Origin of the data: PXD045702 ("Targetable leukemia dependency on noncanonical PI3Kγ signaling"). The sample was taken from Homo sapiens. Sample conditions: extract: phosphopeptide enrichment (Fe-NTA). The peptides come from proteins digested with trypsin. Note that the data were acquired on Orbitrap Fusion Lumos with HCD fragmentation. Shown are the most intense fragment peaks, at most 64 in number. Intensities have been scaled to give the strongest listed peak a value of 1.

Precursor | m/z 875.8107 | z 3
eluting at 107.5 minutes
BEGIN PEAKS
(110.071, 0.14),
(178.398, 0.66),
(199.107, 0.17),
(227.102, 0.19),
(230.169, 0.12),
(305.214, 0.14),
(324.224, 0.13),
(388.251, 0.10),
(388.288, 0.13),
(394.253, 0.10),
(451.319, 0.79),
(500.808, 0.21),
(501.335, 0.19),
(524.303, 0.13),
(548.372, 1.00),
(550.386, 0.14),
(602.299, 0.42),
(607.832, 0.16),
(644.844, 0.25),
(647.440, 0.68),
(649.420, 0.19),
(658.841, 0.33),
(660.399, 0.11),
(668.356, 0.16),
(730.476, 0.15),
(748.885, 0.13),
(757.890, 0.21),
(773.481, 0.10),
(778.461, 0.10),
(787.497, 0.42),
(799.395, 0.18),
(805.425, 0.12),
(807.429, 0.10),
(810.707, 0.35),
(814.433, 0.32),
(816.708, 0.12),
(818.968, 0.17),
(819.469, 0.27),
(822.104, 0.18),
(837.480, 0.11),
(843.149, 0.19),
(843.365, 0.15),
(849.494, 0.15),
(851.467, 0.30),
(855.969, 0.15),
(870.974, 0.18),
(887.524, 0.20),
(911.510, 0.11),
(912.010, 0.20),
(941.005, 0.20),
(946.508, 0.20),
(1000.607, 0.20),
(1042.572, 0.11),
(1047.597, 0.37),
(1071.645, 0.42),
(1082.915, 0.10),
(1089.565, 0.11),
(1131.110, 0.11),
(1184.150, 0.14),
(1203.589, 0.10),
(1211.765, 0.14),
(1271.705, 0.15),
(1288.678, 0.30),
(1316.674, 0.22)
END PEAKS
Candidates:
- [TMTpro]-DRC[Carbamidomethyl]PLPC[Carbamidomethyl]IPTLIGT[Phospho]PVK[TMTpro] (confidence 0.99)
PTMs: a TMTpro tag on the N-terminus, carbamidomethylation on C3, carbamidomethylation on C7, phosphorylation on T14 and a TMTpro tag on K17
Theoretical neutral mass: 2624.4080 Da
Precursor error: +0.8 ppm
Backbone bonds with an ion: 9 of 16
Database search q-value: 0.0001
Taxon: Homo sapiens
Residues the ladder does not order: D1-L5, P6-C7, P9-T10, G13-T14
Fragment assignments:
305.214  tag ion
324.224  y3++
394.253  y5-H3PO4++
451.319  y1+
550.386  y2+
602.299  b7++
647.440  y3+
658.841  b8++
730.476  y4-H3PO4+
748.885  b10-H2O++
757.890  b10++
787.497  y5-H3PO4+
805.425  b11-H2O++
814.433  b11++
843.149  p-H3PO4+++
870.974  b12++
941.005  b14-H3PO4++
946.508  b5+
1203.589  b7+
1211.765  y9-H3PO4+
1288.678  a8+
1316.674  b8+